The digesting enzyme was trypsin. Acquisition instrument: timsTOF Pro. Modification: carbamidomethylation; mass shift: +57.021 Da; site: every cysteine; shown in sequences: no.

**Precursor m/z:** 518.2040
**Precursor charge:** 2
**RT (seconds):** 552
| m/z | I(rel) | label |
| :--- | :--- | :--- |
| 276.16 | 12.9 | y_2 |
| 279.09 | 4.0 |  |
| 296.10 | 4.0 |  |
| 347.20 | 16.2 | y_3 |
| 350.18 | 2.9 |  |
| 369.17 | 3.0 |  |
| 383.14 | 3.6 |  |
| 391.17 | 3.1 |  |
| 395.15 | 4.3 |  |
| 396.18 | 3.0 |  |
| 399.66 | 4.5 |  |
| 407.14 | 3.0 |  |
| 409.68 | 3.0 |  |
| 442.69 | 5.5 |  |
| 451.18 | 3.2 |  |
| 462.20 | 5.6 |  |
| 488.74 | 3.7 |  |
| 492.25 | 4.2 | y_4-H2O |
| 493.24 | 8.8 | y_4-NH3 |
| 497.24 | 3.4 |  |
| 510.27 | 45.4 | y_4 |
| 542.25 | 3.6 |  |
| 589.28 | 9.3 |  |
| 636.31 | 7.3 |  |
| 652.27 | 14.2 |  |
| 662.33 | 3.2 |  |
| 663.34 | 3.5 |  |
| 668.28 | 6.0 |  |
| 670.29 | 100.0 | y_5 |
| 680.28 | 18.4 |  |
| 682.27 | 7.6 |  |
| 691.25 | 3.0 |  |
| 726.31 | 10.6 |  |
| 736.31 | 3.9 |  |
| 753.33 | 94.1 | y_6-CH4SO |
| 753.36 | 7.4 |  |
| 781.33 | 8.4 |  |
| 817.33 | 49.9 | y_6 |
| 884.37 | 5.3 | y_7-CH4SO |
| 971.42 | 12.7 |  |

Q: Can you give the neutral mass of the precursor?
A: 1034.393 Da, calculated as (m/z − 1.00728) × 2.

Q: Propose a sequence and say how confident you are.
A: SMM(ox)CYATR
Certainty: 99%

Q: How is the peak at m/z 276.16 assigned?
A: m/z 276.16, ion y_2, the last 2 residues (TR), charge 1+.

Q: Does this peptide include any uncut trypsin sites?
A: None.